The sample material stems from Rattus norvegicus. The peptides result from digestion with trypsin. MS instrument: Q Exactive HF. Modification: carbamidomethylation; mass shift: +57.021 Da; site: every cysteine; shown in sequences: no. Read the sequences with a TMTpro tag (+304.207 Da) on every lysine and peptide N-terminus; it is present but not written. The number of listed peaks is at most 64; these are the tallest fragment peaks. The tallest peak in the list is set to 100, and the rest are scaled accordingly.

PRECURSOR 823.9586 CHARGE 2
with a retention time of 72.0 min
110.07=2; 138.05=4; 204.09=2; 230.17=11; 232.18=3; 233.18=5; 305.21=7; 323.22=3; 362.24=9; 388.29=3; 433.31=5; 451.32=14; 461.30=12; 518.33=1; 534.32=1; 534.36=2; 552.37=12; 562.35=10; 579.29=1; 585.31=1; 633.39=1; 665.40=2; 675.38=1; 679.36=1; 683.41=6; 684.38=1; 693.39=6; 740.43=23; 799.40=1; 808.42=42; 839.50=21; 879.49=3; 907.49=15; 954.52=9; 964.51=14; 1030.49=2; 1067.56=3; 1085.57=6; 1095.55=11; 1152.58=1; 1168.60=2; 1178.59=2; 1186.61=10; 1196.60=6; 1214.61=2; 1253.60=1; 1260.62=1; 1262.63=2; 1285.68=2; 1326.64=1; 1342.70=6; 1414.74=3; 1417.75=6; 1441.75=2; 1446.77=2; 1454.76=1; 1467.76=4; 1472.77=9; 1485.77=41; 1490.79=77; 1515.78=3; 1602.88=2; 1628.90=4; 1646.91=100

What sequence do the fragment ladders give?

Given a precursor m/z of 823.9586 and a charge of 2+, the neutral mass equals 1645.903 Da.

Here is the y series, read from the C-terminus and starting from water plus a proton (19.018):
y1 451.32: +432.30 = K(+304.21)
y2 552.37: +101.05 = T
y3 683.41: +131.04 = M
y4 740.43: +57.02 = G
y5 839.50: +99.07 = V
y6 954.52: +115.02 = D
y7 1085.57: +131.05 = M
y8 1186.61: +101.04 = T
y9 1285.68: +99.07 = V
Step from the last y ion to MH+: 361.23 = G with the terminal +304.21

Here is the b series, read from the N-terminus and starting from a proton (1.007):
b1 362.24: +361.23 = G with the terminal +304.21
b2 461.30: +99.06 = V
b3 562.35: +101.05 = T
b4 693.39: +131.04 = M
b5 808.42: +115.03 = D
b6 907.49: +99.07 = V
b7 964.51: +57.02 = G
b8 1095.55: +131.04 = M
b9 1196.60: +101.05 = T
Step from the last b ion to MH+ less water: 432.30 = K(+304.21)

This spectrum was matched to GVTMDVGMTK, which has a computed mass of 1645.903 Da.

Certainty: 99%
Labelled peaks: 451.32 y1; 552.37 y2; 683.41 y3; 740.43 y4; 839.50 y5; 954.52 y6; 1085.57 y7; 1186.61 y8; 1285.68 y9; 362.24 b1; 461.30 b2; 562.35 b3; 693.39 b4; 808.42 b5; 907.49 b6; 964.51 b7; 1095.55 b8; 1196.60 b9; 665.40 y3-H2O; 1067.56 y7-H2O; 1168.60 y8-H2O; 675.38 b4-H2O; 1178.59 b9-H2O; 433.31 a2; 534.36 a3; 879.49 a6; 1646.91 p; 305.21 tag ion